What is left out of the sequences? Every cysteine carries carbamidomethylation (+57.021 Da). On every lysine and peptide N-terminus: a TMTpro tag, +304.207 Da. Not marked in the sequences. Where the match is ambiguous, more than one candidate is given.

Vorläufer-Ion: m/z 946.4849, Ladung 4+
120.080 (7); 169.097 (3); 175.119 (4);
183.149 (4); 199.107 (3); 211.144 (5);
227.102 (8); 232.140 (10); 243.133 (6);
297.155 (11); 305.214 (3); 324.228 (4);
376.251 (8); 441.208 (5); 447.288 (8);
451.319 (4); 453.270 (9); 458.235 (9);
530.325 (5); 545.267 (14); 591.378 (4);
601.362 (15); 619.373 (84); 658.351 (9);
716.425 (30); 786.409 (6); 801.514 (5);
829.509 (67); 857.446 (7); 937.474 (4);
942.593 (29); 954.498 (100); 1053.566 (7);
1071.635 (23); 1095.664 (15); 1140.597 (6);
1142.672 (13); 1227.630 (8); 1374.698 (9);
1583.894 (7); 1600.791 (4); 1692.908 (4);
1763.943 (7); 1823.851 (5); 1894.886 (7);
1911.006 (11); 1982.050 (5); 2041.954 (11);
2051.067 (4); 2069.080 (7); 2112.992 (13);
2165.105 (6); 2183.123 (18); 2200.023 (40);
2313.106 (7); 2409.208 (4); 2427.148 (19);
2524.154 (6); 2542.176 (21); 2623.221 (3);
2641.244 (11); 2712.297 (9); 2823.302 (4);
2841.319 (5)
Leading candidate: unidentified
Neutral mass: 3781.910 Da

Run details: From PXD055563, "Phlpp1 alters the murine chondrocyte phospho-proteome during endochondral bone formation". Sample origin: Mus musculus. Sample details: material: chondrocytes; extract: total protein (unenriched); fraction: 09. Enzyme used for proteolysis: trypsin. The measurements were made on Orbitrap Fusion Lumos.